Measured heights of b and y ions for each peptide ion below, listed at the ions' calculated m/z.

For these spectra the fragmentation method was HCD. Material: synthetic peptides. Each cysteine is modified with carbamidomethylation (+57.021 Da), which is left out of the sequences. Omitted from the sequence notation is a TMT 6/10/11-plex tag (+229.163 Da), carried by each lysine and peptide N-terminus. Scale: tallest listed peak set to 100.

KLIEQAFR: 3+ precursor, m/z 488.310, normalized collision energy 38
175.119 : 60 y1
294.218 : 32 b1^2
350.760 : 35 b2^2
393.224 : 11 y3
407.302 : 28 b3^2
471.823 : 57 b4^2
521.283 : 19 y4
535.852 : 100 b5^2
571.371 : 49 b6^2
587.428 : 4 b1
644.905 : 20 b7^2
650.326 : 22 y5
763.410 : 16 y6
876.494 : 16 y7

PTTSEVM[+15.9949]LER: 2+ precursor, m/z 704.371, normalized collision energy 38
175.119 : 100 y1
304.162 : 8 y2
417.246 : 11 y3
428.271 : 14 b2
529.318 : 15 b3
616.350 : 13 b4
745.393 : 68 b5
844.461 : 40 b6
991.497 : 8 b7
1233.623 : 4 b9

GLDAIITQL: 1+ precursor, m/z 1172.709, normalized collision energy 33
287.192 : 5 b1
361.208 : 2 y3
400.276 : 9 b2
515.303 : 72 b3
586.340 : 76 b4
699.424 : 100 b5
812.508 : 55 b6
913.556 : 20 b7
1041.614 : 11 b8

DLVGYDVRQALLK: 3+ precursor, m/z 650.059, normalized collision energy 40
345.197 : 23 b1
376.276 : 25 y1
458.281 : 20 b2
479.324 : 3 y6^2
489.360 : 17 y2
528.858 : 100 y7^2
557.350 : 18 b3
574.319 : 4 b8^2
602.444 : 10 y3
614.371 : 13 b4
673.481 : 10 y4
673.867 : 2 b10^2
696.414 : 4 y10^2
730.409 : 4 b11^2
745.948 : 4 y11^2
777.434 : 7 b5
786.951 : 2 b12^2
801.540 : 9 y5
802.490 : 11 y12^2
892.461 : 53 b6
991.530 : 4 b7